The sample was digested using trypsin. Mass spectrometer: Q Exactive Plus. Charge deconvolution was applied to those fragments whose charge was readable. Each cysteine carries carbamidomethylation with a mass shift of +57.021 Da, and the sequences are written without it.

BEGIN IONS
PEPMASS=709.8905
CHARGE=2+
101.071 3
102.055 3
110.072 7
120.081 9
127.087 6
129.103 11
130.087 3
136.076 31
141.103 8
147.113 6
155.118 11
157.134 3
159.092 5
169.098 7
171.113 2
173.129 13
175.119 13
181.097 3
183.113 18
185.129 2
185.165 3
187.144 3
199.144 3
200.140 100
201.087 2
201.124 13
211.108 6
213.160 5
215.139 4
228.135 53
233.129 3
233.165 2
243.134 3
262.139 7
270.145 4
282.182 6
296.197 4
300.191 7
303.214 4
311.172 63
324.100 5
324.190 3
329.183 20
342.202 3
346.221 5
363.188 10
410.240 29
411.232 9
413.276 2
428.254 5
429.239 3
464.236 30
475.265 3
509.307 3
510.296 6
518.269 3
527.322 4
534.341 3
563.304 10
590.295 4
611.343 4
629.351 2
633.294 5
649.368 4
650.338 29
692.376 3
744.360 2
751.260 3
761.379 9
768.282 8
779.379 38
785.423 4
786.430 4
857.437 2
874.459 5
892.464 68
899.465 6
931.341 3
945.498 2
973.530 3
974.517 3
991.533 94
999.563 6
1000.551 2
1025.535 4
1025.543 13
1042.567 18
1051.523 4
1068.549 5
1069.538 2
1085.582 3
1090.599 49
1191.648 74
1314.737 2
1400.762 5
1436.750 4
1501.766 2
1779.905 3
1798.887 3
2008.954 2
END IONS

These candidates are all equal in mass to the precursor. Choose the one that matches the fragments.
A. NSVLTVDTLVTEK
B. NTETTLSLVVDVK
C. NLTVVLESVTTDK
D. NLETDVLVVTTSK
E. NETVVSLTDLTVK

(C)

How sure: 0.99
Peak identities: imm. E 102.055; y1-H2O 129.103; y1-NH3 130.087; y1 147.113; TV-CO internal 173.129; TV-H2O internal 183.113; VL-CO internal 185.165; LT-CO internal 187.144; VV internal 199.144; a2 200.140; TV internal 201.124; b2-NH3 211.108; VL internal 213.160; LT internal 215.139; b2 228.135; LE internal 243.134; y2 262.139; TVV-H2O internal 282.182; TVV internal 300.191; b3-H2O 311.172; VLE-H2O internal 324.190; b3 329.183; VLE internal 342.202; y3 363.188; b4-H2O 410.240; LTVV internal 413.276; b4 428.254; y4 464.236; b5-H2O 509.307; b5-NH3 510.296; b5 527.322; y5 563.304; y6 650.338; y7 779.379; y8-H2O 874.459; y8 892.464; y9-H2O 973.530; y9 991.533; y10 1090.599; y11 1191.648